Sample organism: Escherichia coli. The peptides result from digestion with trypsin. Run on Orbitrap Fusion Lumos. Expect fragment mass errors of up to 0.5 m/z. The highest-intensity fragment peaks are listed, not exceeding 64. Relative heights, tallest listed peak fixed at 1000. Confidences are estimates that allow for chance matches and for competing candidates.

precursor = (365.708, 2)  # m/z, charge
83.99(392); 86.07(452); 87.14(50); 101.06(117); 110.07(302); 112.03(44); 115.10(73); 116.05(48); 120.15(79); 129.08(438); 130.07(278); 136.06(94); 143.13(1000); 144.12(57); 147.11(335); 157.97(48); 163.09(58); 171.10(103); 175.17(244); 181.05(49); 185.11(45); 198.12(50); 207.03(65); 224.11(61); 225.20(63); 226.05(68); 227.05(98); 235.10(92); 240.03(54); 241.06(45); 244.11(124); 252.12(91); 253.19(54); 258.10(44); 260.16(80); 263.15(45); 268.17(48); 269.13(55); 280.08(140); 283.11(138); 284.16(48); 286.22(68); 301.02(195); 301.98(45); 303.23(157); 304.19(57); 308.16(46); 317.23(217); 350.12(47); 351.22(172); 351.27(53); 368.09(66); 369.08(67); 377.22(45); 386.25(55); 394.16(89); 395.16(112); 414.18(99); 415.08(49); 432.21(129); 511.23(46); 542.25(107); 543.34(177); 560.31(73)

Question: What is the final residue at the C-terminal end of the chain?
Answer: K, that is, lysine.

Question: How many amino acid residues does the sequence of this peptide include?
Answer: 7 amino acid residues.

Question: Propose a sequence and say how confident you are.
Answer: AVQDGLK (very strong)

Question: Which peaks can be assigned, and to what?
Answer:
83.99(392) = n/a; 86.07(452) = imm L/I; 87.14(50) = n/a; 101.06(117) = n/a; 110.07(302) = n/a; 112.03(44) = n/a; 115.10(73) = n/a; 116.05(48) = n/a; 120.15(79) = n/a; 129.08(438) = y1-H2O; 130.07(278) = n/a; 136.06(94) = n/a; 143.13(1000) = a2; 144.12(57) = n/a; 147.11(335) = y1; 157.97(48) = n/a; 163.09(58) = n/a; 171.10(103) = b2; 175.17(244) = n/a; 181.05(49) = n/a; 185.11(45) = n/a; 198.12(50) = n/a; 207.03(65) = n/a; 224.11(61) = n/a; 225.20(63) = n/a; 226.05(68) = n/a; 227.05(98) = n/a; 235.10(92) = n/a; 240.03(54) = n/a; 241.06(45) = n/a; 244.11(124) = n/a; 252.12(91) = n/a; 253.19(54) = n/a; 258.10(44) = n/a; 260.16(80) = y2; 263.15(45) = n/a; 268.17(48) = n/a; 269.13(55) = n/a; 280.08(140) = n/a; 283.11(138) = n/a; 284.16(48) = n/a; 286.22(68) = n/a; 301.02(195) = n/a; 301.98(45) = n/a; 303.23(157) = n/a; 304.19(57) = n/a; 308.16(46) = n/a; 317.23(217) = y3; 350.12(47) = n/a; 351.22(172) = n/a; 351.27(53) = n/a; 368.09(66) = n/a; 369.08(67) = n/a; 377.22(45) = n/a; 386.25(55) = n/a; 394.16(89) = n/a; 395.16(112) = n/a; 414.18(99) = b4; 415.08(49) = n/a; 432.21(129) = y4; 511.23(46) = n/a; 542.25(107) = y5-H2O; 543.34(177) = n/a; 560.31(73) = y5

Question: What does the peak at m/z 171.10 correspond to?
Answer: m/z 171.10 is b2: the first 2 residues (AV), charge 1+.